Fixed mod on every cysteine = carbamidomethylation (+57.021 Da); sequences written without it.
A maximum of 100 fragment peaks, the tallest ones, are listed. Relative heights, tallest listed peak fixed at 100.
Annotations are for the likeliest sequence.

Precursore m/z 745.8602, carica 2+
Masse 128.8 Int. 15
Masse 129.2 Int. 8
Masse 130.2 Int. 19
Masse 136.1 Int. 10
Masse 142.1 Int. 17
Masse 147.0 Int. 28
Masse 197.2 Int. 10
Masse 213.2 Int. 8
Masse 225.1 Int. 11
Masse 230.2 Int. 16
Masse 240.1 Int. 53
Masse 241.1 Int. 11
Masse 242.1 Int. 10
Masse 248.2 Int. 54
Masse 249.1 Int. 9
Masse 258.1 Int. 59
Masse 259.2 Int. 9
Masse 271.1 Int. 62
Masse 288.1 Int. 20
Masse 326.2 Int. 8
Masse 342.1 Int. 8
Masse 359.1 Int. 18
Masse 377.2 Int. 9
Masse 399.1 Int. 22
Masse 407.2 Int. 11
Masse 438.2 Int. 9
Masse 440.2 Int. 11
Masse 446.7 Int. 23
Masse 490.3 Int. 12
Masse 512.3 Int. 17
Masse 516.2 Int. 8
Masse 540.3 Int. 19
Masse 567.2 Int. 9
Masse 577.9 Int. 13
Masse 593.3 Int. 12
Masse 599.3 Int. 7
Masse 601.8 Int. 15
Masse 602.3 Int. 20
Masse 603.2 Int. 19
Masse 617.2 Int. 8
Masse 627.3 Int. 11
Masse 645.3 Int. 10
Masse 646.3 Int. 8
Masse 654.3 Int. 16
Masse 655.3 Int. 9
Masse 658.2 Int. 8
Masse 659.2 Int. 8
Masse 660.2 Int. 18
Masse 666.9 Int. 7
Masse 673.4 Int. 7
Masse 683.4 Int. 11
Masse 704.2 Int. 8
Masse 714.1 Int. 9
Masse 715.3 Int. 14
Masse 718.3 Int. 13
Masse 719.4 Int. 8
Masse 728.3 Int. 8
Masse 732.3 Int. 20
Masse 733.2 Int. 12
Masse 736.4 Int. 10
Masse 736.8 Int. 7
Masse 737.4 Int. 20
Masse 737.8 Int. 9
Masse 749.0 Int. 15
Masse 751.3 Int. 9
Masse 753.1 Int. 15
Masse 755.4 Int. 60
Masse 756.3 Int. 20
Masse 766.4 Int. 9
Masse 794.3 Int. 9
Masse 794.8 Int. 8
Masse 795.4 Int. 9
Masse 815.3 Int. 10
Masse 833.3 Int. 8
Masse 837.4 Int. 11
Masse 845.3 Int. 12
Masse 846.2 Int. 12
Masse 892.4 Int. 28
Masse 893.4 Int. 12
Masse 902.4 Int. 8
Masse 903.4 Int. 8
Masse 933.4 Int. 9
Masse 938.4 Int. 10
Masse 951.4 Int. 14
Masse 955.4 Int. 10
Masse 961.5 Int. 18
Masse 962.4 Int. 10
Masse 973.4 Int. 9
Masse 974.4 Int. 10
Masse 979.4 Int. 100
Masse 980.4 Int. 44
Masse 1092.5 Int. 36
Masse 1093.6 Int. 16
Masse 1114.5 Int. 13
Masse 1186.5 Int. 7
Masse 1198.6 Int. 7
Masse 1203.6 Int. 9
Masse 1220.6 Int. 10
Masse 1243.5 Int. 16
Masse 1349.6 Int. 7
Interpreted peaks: 979.4 y8; 271.1 b2; 755.4 y6; 248.2 y2; 980.4 y8 M+1; 1092.5 y9; 147.0 y1; 892.4 y7; 446.7 y7(2+); 399.1 b3; 756.3 y6 M+1; 540.3 y4; 961.5 y8-H2O; 359.1 y3-H2O; 512.3 b4; 142.1 b1; 654.3 y5; 1093.6 y9 M+1; 1243.5 b10; 230.2 y2-H2O; 951.4 b8; 718.3 b6-H2O; 1114.5 b9; 893.4 y7 M+1; 490.3 y8(2+); 837.4 b7; 1220.6 y10; 136.1 imm(Y); 736.4 b6; 1203.6 y10-NH3; 655.3 y5 M+1; 377.2 y3; 933.4 b8-H2O; 736.8 precursor-H2O(2+); 599.3 b5; 1349.6 y11
Candidate: [+42.0106]-VEQISHTNYETK
Confidence: 99%
Not ruled out: n/a
Modifications: acetylation on the N-terminus; Chemical formula: C64H99N17O24; Calculated monoisotopic mass: 1489.7049 Da; Precursor mass error: +0.6 ppm; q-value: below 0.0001; Species: Trichodesmium erythraeum; Observed mass: 1489.706 Da

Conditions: This one is from Trichodesmium erythraeum IMS101. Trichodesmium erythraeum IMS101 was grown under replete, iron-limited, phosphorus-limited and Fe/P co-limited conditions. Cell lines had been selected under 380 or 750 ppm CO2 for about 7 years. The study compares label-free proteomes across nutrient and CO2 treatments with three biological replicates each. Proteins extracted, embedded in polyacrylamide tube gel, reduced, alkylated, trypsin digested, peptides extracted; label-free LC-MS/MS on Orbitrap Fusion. Digestion: trypsin. Acquired on Orbitrap Fusion. MS2 resolution: low (0.5 m/z tolerance).